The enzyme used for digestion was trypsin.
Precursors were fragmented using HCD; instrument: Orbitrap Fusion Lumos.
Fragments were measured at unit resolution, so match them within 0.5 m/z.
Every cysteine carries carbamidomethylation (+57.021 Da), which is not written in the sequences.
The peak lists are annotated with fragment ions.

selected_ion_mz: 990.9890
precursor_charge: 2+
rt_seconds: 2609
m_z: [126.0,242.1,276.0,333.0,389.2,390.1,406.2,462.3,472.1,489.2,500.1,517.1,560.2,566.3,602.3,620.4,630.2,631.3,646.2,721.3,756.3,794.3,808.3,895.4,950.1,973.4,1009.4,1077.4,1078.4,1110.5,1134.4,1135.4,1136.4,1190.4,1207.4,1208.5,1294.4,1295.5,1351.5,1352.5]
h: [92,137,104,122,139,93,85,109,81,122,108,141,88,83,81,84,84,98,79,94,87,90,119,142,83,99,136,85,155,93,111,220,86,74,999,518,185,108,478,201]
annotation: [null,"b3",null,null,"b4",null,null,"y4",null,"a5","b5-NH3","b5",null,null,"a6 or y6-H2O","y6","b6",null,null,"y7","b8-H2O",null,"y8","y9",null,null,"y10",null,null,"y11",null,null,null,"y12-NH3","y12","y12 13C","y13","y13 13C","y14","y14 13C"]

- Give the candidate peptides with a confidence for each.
  #1 LAGM[Oxidation]QLGSPTNSSTSASLSR | 99%

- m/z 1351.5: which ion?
  That's y14 at m/z 1351.5, in other words the last 14 residues (GSPTNSSTSASLSR), charge 1+.

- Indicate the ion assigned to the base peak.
  The signal at m/z 1207.4 is annotated y12: the last 12 residues (PTNSSTSASLSR), charge 1+.

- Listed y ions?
  y4, y6, y7, y8, y9, y10, y11, y12, y13 and y14.